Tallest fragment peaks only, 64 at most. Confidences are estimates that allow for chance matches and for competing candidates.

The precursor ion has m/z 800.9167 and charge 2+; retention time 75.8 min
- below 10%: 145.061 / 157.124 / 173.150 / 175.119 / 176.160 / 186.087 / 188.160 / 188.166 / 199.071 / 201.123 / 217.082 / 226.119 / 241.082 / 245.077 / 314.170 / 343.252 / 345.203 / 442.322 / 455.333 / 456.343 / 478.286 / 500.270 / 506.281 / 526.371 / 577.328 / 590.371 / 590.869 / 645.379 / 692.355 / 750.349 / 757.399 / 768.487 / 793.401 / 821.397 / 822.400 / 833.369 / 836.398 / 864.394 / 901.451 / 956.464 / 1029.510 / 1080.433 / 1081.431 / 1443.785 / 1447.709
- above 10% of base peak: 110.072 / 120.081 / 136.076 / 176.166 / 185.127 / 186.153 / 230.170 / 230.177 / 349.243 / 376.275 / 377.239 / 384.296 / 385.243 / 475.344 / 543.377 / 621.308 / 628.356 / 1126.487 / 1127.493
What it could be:
1) (+229.16)-FEDENFDVK(+229.16), 99%
PTMs: a TMT 6/10/11-plex tag on the N-terminus and a TMT 6/10/11-plex tag on K9
Calculated monoisotopic mass: 1599.8186 Da
Precursor mass error: +0.1 ppm
Explained intensity: 40%
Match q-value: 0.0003
Source protein: E3 SUMO-protein ligase RanBP2 (RANBP2, P49792)
Protein positions: 3143-3151
Protein's organism: Homo sapiens
Identified fragments: y1 = 376.275, y2 = 475.344, y3 = 590.371, b1 = 377.239, b2 = 506.281, b3 = 621.308, b4 = 750.349, b5 = 864.394, b7 = 1126.487, a1 = 349.243, a2 = 478.286, a5 = 836.398, imm F = 120.081, tag ion = 230.170, b7 M+1 = 1127.493

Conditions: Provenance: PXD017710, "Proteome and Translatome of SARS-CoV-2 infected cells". The biological source of the sample is Homo sapiens. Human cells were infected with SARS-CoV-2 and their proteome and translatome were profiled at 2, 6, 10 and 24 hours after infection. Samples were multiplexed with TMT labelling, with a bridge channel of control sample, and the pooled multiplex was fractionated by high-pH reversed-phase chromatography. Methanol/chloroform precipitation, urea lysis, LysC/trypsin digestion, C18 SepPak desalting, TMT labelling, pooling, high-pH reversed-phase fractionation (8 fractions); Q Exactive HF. The sample: run type: fraction series; material: cells; fraction: 3. Enzymatic digestion was performed using trypsin. Instrument and fragmentation method: Q Exactive HF, HCD.